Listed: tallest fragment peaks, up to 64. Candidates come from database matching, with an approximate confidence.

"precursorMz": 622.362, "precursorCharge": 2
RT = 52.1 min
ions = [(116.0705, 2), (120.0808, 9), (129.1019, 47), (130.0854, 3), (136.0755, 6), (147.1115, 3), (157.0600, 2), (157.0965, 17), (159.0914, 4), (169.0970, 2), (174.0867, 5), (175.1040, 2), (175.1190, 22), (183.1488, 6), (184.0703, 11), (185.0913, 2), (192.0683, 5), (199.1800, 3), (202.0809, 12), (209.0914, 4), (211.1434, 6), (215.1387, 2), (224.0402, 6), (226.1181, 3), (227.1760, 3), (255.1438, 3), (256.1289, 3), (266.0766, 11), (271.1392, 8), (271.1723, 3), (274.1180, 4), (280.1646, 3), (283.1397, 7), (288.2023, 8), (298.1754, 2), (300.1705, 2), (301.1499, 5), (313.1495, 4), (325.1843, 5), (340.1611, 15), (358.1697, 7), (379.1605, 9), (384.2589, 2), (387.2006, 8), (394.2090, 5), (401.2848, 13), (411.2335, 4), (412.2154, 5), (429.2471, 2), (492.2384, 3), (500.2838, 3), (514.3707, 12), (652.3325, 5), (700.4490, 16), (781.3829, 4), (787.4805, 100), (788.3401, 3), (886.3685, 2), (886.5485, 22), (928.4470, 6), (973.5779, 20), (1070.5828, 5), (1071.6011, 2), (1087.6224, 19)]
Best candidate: GVNSVSWLLIR
ID confidence: near certain, 99%
Mods: none; Elemental formula: C57H94N16O15; Monoisotopic mass: 1242.7085 Da; Intensity explained: 73%; Backbone bonds with an ion: 9 of 10; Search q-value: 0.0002; Order taken from the database: G1-V2
Annotated peaks:
787.48,y6
129.10,a2
886.55,y7
175.12,y1
973.58,y8
1087.62,y9
157.10,b2
700.45,y5
340.16,b4-18
401.28,y3
514.37,y4
202.08,int. NS
184.07,int. NS-18
288.20,y2
271.14,b3
387.20,int. SWL
358.17,b4
283.14,int. VNS-18
174.09,int. NS-28
301.15,int. VNS
274.12,int. SW
159.09,W immonium
199.18,int. LL-28
500.28,int. SWLL
271.17,y2-17
227.18,int. LL
300.17,int. WL
384.26,y3-17

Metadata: Proteins were cut into peptides with trypsin. MS/MS acquired on Q Exactive HF.